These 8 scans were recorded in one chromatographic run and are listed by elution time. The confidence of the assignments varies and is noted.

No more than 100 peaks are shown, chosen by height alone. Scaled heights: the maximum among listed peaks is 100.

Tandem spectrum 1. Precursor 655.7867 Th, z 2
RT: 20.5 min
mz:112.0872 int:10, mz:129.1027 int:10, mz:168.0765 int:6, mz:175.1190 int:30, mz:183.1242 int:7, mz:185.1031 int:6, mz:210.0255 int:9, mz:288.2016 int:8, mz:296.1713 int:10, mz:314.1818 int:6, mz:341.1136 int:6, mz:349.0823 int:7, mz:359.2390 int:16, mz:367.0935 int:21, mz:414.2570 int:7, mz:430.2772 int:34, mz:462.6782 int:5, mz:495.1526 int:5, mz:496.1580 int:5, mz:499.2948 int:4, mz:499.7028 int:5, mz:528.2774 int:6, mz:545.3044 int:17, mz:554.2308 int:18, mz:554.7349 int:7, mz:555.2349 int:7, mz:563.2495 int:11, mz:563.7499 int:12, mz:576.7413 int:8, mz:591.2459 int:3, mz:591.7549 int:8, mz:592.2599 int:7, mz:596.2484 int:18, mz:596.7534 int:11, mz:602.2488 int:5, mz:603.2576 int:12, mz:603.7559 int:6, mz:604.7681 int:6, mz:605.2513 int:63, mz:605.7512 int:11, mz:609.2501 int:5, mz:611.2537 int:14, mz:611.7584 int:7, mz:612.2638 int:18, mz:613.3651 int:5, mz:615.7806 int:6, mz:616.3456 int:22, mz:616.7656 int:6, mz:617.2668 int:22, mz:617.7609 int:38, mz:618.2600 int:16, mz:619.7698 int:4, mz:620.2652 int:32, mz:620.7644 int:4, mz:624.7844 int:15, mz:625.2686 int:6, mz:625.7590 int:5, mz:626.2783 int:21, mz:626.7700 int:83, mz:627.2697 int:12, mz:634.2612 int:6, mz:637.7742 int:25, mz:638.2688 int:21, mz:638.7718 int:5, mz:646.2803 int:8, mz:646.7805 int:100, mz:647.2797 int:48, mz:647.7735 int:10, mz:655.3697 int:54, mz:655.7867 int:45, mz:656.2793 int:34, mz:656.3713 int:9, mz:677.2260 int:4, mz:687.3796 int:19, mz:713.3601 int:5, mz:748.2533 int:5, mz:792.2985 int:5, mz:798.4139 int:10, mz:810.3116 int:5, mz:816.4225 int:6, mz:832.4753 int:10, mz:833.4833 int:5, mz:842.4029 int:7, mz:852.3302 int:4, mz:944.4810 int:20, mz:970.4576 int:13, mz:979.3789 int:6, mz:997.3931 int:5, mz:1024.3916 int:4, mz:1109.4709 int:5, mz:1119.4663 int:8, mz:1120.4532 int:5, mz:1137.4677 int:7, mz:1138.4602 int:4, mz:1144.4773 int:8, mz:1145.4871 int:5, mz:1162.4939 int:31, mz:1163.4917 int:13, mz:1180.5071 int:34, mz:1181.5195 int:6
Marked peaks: 112.0872 [R-17 immonium]; 168.0765 [b2-18]; 175.1190 [y1]; 288.2016 [y2]; 296.1713 [b3-18]; 314.1818 [b3]; 359.2390 [y3]; 430.2772 [y4]; 528.2774 [y5-17]; 545.3044 [y5]; 563.2495 [y10^2+]; 563.7499 [y10^2+ 13C]; 591.7549 [y11^2+]; 592.2599 [y11^2+ 13C]; 616.3456 [y6]; 646.7805 [prec-18^2+]; 647.2797 [prec-18^2+ 13C]; 655.7867 [prec^2+]; 677.2260 [b6-18]; 687.3796 [y7]; 748.2533 [b7-18]; 979.3789 [y9-18]; 997.3931 [y9]
Putative IDs:
1. QGKQEAADAALR + an iron(III) ion in place of three protons (+52.911 Da) (site open): probable, 90%
Precursor neutral mass: 1309.559 Da

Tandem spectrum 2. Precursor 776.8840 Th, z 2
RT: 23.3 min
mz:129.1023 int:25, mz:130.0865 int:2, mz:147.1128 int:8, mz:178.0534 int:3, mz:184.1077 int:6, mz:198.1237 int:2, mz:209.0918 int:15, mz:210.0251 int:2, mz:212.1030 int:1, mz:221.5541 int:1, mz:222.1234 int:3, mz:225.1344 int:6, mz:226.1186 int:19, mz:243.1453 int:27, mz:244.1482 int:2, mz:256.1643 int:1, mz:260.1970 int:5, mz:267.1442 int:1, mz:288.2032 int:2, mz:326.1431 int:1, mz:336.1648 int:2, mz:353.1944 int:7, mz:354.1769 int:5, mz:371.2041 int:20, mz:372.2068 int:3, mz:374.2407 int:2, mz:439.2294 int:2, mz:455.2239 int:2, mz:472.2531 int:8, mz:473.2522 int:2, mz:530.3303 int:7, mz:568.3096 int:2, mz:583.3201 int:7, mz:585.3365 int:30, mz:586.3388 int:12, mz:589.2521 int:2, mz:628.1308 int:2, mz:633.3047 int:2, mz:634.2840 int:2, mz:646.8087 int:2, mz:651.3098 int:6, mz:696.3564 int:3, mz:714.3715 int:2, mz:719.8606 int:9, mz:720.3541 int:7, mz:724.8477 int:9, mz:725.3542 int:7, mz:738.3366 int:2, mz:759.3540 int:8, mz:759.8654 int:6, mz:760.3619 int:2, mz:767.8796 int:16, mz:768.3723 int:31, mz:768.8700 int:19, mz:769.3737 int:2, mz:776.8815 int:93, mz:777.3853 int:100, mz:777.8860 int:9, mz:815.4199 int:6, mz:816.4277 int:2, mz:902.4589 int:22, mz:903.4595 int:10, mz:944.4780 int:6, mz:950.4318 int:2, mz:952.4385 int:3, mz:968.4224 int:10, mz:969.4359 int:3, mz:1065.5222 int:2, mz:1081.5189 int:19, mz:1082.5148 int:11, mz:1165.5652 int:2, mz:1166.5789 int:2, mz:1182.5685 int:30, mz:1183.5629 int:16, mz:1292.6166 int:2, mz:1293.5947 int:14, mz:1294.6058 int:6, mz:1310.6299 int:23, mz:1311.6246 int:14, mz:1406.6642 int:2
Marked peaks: none
Putative IDs: none found
Precursor neutral mass: 1551.753 Da

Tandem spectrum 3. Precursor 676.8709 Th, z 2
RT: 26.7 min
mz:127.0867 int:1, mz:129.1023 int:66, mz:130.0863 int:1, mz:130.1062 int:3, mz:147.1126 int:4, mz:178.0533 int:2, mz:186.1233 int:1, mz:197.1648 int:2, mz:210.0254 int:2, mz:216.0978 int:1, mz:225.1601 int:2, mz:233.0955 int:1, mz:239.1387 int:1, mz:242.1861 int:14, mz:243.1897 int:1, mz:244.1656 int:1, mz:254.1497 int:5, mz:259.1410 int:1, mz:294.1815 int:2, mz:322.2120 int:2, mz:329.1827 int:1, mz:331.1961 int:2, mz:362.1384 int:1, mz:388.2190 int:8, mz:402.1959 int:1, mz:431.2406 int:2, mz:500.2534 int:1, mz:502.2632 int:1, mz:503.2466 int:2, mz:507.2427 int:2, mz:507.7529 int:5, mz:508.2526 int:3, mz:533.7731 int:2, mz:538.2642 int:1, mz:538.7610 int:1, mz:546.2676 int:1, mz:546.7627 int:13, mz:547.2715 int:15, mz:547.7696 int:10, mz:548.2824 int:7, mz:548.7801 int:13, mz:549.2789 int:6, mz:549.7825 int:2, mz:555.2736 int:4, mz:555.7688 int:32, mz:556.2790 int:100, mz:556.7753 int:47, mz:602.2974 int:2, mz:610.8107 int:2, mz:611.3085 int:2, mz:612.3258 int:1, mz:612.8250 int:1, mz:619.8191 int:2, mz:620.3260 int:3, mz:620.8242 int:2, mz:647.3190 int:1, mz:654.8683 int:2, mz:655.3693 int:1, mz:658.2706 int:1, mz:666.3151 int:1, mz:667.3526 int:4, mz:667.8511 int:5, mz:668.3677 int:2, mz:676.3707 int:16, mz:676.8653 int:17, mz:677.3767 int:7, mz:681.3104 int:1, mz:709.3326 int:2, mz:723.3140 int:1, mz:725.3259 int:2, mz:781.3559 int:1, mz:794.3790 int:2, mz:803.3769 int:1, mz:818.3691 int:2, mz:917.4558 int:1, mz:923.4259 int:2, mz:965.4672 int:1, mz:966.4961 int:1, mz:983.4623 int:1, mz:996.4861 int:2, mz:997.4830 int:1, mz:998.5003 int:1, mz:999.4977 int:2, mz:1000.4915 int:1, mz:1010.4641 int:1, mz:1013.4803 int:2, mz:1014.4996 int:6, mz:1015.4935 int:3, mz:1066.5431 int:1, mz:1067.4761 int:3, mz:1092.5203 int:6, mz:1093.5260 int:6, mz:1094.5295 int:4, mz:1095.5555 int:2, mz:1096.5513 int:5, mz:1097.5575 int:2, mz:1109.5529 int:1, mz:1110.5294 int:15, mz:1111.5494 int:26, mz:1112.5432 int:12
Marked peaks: 129.1023 [y1-18]; 130.0863 [y1-17]; 130.1062 [y1-18 13C]; 147.1126 [y1]; 225.1601 [b2-17]; 242.1861 [b2]; 243.1897 [b2 13C]; 294.1815 [int. PPV]; 322.2120 [b3-17]; 331.1961 [y3]; 388.2190 [y4]; 502.2632 [y5]; 507.7529 [y9^2+]; 508.2526 [y9^2+ 13C]; 547.2715 [y10-18^2+]; 547.7696 [y10-18^2+ 13C]; 556.2790 [y10^2+]; 556.7753 [y10^2+ 13C]; 620.3260 [y11^2+]; 620.8242 [y11^2+ 13C]; 647.3190 [y6-18]; 676.8653 [prec^2+]; 996.4861 [y9-18]; 997.4830 [y9-18 13C]; 1014.4996 [y9]; 1111.5494 [y10]; 1112.5432 [y10 13C]
Putative IDs:
1. LKPPVH(ox)YNGPSK: likely, 65%
Precursor neutral mass: 1351.727 Da

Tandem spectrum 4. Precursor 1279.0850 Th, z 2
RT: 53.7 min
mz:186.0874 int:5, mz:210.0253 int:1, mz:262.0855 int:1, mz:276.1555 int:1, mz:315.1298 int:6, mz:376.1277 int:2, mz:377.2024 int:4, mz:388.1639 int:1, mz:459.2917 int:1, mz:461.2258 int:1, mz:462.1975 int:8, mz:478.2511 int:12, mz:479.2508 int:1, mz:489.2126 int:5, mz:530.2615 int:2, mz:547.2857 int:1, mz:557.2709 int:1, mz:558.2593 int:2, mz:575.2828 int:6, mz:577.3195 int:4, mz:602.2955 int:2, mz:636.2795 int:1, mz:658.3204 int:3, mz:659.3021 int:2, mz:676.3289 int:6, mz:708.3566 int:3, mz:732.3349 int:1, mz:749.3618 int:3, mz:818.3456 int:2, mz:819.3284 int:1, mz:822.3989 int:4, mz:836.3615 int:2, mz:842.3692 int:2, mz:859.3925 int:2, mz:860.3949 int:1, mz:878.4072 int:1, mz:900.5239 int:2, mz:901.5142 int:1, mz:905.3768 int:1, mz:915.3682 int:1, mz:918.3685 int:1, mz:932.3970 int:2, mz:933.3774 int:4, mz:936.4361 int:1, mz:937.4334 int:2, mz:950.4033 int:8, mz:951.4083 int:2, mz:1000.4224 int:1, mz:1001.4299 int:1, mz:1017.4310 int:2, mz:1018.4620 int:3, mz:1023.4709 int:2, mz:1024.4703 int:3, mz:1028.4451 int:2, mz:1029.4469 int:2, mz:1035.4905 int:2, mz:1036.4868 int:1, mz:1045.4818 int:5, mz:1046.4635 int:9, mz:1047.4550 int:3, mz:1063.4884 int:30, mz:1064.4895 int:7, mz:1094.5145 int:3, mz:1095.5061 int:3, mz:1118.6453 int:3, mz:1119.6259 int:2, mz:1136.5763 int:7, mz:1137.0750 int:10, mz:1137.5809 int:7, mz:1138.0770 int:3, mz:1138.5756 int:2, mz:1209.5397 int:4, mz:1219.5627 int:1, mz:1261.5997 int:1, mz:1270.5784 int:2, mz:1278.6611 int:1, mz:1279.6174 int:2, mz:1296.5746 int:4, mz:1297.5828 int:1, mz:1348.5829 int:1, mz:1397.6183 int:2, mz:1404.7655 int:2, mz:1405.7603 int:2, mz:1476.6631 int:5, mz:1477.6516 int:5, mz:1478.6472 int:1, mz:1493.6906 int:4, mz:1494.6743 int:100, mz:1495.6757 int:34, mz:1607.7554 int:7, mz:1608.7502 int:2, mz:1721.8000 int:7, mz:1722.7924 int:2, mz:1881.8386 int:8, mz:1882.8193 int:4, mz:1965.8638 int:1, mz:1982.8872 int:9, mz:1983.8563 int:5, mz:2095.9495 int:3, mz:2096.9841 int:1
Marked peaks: 186.0874 [b2]; 262.0855 [int. TC(cam)]; 276.1555 [y2]; 315.1298 [b3]; 376.1277 [int. TC(cam)N]; 377.2024 [y3]; 388.1639 [int. C(cam)NI]; 461.2258 [y4-17]; 462.1975 [b4]; 478.2511 [y4]; 479.2508 [y4 13C]; 489.2126 [int. LTC(cam)N]; 547.2857 [a5]; 557.2709 [b5-18]; 558.2593 [b5-17]; 575.2828 [b5]; 577.3195 [y5]; 658.3204 [b6-18]; 659.3021 [b6-17]; 676.3289 [b6]; 708.3566 [y6]; 818.3456 [b7-18]; 819.3284 [b7-17]; 822.3989 [y7]; 836.3615 [b7]; 932.3970 [b8-18]; 933.3774 [b8-17]; 950.4033 [b8]; 951.4083 [b8 13C]; 1023.4709 [y9]; 1035.4905 [a9]; 1036.4868 [a9 13C]; 1045.4818 [b9-18]; 1046.4635 [b9-17]; 1063.4884 [b9]; 1064.4895 [b9 13C]; 1094.5145 [y10]; 1209.5397 [y11]; 1270.5784 [prec-17^2+]; 1296.5746 [y12]; 1297.5828 [y12 13C]; 1397.6183 [y13]; 1476.6631 [y14-18]; 1477.6516 [y14-17]; 1478.6472 [y14-17 13C]; 1494.6743 [y14]; 1495.6757 [y14 13C]; 1607.7554 [y15]; 1608.7502 [y15 13C]; 1721.8000 [y16]; 1722.7924 [y16 13C]; 1881.8386 [y17]; 1965.8638 [y18-17]; 1982.8872 [y18]; 2095.9495 [y19]
Putative IDs:
1. NAEFLTC(cam)NIPTSN(deam)ASNNMVTTEK: possible, 60%
2. NAEFLTC(cam)NIPTSNASN(deam)NMVTTEK: unlikely, 30%
The doubt is over which residue is modified.
Precursor neutral mass: 2556.155 Da

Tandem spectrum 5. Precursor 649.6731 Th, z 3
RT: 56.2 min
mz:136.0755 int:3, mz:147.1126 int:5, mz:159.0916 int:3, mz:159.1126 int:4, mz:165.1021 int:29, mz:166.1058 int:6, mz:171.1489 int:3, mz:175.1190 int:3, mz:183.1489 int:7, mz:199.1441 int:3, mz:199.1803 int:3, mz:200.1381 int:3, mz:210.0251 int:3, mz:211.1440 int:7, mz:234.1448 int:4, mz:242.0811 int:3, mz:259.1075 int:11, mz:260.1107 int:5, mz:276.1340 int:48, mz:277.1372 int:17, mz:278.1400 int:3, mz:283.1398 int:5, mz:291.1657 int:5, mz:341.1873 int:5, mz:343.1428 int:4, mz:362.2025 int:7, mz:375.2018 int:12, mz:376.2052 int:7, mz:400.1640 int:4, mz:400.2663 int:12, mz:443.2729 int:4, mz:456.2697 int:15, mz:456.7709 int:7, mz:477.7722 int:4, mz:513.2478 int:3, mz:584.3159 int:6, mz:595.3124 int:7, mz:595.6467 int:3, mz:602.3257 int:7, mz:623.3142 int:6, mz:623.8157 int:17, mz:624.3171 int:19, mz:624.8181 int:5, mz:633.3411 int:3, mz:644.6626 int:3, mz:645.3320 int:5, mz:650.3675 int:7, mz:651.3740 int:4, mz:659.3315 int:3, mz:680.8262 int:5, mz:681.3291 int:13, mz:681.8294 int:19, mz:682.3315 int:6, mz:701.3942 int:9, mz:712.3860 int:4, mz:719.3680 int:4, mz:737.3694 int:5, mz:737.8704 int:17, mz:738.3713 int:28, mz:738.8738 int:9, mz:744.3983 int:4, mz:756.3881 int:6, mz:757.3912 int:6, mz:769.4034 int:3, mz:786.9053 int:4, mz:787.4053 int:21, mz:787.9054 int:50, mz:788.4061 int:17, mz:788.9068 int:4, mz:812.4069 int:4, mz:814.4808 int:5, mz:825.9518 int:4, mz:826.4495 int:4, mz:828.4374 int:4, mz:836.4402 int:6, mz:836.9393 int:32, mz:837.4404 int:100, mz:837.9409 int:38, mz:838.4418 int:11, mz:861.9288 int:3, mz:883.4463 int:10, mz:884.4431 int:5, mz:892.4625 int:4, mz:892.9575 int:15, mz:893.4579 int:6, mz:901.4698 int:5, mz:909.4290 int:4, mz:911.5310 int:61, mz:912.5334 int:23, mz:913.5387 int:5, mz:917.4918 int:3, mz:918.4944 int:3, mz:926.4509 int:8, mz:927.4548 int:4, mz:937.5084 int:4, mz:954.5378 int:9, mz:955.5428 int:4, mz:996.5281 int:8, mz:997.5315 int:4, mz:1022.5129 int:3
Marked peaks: 147.1126 [y1]; 234.1448 [y2]; 259.1075 [b2-17]; 276.1340 [b2]; 277.1372 [b2 13C]; 278.1400 [b2 13C2]; 291.1657 [y3]; 362.2025 [y4]; 375.2018 [b3]; 376.2052 [b3 13C]; 623.3142 [y12^2+]; 659.3315 [y7]; 680.8262 [y13^2+]; 737.3694 [y14^2+]; 738.3713 [y8-18]; 756.3881 [y8]; 786.9053 [y15^2+]; 836.4402 [y16^2+]
Putative IDs:
1. FQVVIN(deam)GREFPPAEAGSK: probable, 90%
Precursor neutral mass: 1945.997 Da

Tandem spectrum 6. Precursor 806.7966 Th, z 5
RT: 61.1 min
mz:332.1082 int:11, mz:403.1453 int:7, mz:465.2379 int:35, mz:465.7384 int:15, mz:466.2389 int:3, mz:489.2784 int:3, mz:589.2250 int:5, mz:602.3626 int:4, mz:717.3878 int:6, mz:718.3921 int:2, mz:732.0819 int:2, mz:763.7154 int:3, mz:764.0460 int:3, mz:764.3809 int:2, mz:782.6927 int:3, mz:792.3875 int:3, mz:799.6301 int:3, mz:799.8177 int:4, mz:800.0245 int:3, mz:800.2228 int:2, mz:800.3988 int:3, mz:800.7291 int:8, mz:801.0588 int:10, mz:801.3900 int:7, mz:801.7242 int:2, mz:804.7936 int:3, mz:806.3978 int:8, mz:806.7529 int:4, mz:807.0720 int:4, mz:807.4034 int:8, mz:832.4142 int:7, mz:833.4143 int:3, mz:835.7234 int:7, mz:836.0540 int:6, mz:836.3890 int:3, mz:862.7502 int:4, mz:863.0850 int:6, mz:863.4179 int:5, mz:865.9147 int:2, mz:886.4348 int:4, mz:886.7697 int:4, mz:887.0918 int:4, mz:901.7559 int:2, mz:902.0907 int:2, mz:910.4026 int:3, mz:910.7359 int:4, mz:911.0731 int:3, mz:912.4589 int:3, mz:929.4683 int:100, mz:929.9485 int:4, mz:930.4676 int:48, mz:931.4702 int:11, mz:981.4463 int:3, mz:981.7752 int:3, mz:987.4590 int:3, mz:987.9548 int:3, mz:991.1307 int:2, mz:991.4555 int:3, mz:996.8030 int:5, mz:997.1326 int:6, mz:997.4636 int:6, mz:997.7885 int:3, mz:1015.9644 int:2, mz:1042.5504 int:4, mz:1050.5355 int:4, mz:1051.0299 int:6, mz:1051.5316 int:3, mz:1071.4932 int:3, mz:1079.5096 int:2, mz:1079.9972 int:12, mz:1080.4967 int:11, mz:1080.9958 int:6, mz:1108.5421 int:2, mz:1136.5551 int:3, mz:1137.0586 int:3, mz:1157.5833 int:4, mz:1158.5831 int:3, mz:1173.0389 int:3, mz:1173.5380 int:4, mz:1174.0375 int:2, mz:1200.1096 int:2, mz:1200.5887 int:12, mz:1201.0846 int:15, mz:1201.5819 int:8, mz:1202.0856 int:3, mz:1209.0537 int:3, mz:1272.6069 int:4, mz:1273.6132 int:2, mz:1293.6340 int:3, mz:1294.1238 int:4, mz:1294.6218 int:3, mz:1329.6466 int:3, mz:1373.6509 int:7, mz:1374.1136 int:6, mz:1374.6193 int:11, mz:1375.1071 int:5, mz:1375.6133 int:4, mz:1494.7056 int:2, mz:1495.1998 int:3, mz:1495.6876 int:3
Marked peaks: 332.1082 [int. TDD]; 403.1453 [int. ATDD]; 465.2379 [y8^2+]; 465.7384 [y8^2+ 13C]; 466.2389 [y8^2+ 13C2]; 489.2784 [y4]; 602.3626 [y5]; 717.3878 [y6]; 718.3921 [y6 13C]; 800.7291 [b22^3+]; 801.0588 [b22^3+ 13C]; 801.3900 [b22^3+ 13C2]; 801.7242 [b22^3+ 13C3]; 832.4142 [y7]; 833.4143 [y7 13C]; 862.7502 [b23^3+]; 863.0850 [b23^3+ 13C]; 863.4179 [b23^3+ 13C2]; 886.4348 [b24^3+]; 886.7697 [b24^3+ 13C]; 912.4589 [y8-17]; 929.4683 [y8]; 930.4676 [y8 13C]; 931.4702 [y8 13C2]; 996.8030 [b27^3+]; 997.1326 [b27^3+ 13C]; 997.4636 [b27^3+ 13C2]; 1042.5504 [y9]; 1136.5551 [b21^2+]; 1137.0586 [b21^2+ 13C]; 1157.5833 [y10]; 1158.5831 [y10 13C]; 1200.5887 [b22^2+]; 1201.0846 [b22^2+ 13C]; 1201.5819 [b22^2+ 13C2]; 1202.0856 [b22^2+ 13C3]; 1272.6069 [y11]; 1273.6132 [y11 13C]; 1293.6340 [b23^2+]; 1373.6509 [y12]; 1494.7056 [b27^2+]; 1495.1998 [b27^2+ 13C]
Putative IDs:
1. LKPPVHYN(deam)GPSKAGYVDFENGQWATDDIPDDLNSIR: possible, 50%
2. LKPPVHYNGPSKAGYVDFEN(deam)GQWATDDIPDDLNSIR: unlikely, 30%
The doubt is over which residue is modified.
Precursor neutral mass: 4028.947 Da

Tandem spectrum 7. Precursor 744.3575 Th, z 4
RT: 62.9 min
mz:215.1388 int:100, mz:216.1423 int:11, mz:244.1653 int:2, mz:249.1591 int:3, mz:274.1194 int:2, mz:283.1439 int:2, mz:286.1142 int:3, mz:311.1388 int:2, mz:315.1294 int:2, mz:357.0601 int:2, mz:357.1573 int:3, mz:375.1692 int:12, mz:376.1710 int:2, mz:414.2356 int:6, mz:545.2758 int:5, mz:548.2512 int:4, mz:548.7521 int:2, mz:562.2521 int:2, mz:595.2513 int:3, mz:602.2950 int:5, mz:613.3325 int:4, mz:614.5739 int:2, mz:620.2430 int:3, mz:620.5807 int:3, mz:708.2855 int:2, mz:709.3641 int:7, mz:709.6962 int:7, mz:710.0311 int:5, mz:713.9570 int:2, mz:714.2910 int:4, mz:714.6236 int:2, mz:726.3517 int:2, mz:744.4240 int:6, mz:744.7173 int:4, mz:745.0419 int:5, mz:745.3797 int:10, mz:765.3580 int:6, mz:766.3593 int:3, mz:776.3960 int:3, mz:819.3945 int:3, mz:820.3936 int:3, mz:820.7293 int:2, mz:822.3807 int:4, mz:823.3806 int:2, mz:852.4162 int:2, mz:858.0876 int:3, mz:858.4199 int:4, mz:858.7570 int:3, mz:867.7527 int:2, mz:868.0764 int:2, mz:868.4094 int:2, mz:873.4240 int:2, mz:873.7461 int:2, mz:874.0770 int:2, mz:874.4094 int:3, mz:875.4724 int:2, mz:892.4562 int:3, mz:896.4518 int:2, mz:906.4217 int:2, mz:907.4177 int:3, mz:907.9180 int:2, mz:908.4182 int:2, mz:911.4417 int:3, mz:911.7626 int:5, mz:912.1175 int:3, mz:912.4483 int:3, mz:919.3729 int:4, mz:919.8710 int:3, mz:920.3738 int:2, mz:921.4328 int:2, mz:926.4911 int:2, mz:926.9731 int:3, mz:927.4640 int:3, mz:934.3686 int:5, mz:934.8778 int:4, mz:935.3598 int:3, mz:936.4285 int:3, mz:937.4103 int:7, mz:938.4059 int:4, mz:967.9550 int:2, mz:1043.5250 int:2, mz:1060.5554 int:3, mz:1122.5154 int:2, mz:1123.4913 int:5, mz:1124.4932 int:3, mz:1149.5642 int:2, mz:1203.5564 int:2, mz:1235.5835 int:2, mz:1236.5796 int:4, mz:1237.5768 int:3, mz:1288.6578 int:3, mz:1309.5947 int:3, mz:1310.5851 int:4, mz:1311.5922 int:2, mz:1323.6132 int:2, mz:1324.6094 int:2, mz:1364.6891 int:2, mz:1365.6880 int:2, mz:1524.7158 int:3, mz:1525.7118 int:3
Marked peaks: 215.1388 [y2]; 216.1423 [y2 13C]; 283.1439 [int. FY-28]; 311.1388 [int. FY]; 357.1573 [y3-18]; 375.1692 [y3]; 376.1710 [y3 13C]; 414.2356 [b4]; 545.2758 [b5]; 562.2521 [b10^2+]; 602.2950 [b6]; 726.3517 [b13^2+]; 765.3580 [b7]; 766.3593 [b7 13C]; 822.3807 [b8]; 823.3806 [b8 13C]; 937.4103 [b9]; 938.4059 [b9 13C]; 967.9550 [b17^2+]; 1123.4913 [b10]; 1124.4932 [b10 13C]; 1235.5835 [b21-17^2+]; 1236.5796 [b11]; 1237.5768 [b11 13C]; 1323.6132 [b12]; 1324.6094 [b12 13C]
Putative IDs:
1. GLKDMGYGN(deam)WISKPQEEKNFYLC(cam)PV: confident, 98%
Precursor neutral mass: 2973.401 Da

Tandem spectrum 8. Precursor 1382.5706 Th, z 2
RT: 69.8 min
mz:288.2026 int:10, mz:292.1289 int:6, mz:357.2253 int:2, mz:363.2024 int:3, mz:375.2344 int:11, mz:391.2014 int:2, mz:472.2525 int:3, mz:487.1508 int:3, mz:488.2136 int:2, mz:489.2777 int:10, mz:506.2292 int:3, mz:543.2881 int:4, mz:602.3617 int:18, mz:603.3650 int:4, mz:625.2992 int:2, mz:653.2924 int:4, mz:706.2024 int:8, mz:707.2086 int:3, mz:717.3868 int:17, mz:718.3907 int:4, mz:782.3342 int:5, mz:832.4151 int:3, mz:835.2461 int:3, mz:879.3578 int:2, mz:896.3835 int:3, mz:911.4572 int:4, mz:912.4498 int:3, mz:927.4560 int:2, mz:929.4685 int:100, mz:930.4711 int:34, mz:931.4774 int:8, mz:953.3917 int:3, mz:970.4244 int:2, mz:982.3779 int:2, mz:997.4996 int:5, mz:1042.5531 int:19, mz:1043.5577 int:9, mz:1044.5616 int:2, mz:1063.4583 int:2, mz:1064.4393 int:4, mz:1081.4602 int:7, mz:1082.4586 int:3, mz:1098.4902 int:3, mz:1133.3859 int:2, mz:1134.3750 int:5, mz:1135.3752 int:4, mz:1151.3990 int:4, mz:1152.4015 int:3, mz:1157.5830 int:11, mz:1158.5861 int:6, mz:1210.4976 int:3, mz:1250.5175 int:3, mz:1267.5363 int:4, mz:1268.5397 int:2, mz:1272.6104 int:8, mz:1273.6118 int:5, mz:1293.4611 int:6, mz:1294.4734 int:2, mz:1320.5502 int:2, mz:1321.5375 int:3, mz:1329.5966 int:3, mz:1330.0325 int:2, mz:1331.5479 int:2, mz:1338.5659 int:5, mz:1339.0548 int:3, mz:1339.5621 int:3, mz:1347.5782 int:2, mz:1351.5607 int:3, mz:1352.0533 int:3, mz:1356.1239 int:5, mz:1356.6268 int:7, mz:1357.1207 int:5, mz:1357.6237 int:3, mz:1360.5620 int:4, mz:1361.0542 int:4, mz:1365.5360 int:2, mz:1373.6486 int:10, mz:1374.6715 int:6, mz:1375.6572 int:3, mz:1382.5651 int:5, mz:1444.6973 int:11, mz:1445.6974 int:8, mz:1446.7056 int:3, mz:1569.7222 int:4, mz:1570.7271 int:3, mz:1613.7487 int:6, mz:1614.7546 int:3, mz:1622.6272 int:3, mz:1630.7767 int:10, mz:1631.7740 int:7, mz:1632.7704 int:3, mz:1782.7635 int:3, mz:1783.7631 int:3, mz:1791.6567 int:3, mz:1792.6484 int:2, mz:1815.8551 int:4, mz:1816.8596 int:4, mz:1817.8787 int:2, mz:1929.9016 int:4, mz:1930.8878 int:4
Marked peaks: 288.2026 [y2]; 292.1289 [b3]; 357.2253 [y3-18]; 363.2024 [a4]; 375.2344 [y3]; 391.2014 [b4]; 472.2525 [y4-17]; 489.2777 [y4]; 602.3617 [y5]; 603.3650 [y5 13C]; 706.2024 [b6]; 707.2086 [b6 13C]; 717.3868 [y6]; 718.3907 [y6 13C]; 832.4151 [y7]; 835.2461 [b7]; 911.4572 [y8-18]; 929.4685 [y8]; 930.4711 [y8 13C]; 931.4774 [y8 13C2]; 1042.5531 [y9]; 1043.5577 [y9 13C]; 1044.5616 [y9 13C2]; 1134.3750 [b10]; 1135.3752 [b10 13C]; 1157.5830 [y10]; 1158.5861 [y10 13C]; 1272.6104 [y11]; 1273.6118 [y11 13C]; 1373.6486 [y12]; 1382.5651 [prec^2+]; 1444.6973 [y13]; 1445.6974 [y13 13C]; 1446.7056 [y13 13C2]; 1613.7487 [y14-17]; 1614.7546 [y14-17 13C]; 1630.7767 [y14]; 1631.7740 [y14 13C]; 1632.7704 [y14 13C2]; 1815.8551 [y16]; 1816.8596 [y16 13C]; 1929.9016 [y17]
Putative IDs:
1. AGYVDFENGQWATDDIPDDLNSIR and an iron(III) ion in place of three protons (+52.911 Da), position not fixed by the fragments: probable, 90%
Precursor neutral mass: 2763.127 Da

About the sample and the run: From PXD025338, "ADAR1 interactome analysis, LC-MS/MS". The sample was obtained from Homo sapiens. Transduced HEK-293T cells lysed in 1% NP-40; anti-FLAG or anti-MYC immunoprecipitation, urea wash and 8 M urea elution; LC-MS/MS on Q Exactive, searched as human isoforms database. Sample conditions: strain: HEK-293T; material: cells. The proteins had been digested by trypsin. Instrument = Q Exactive; fragmentation = HCD.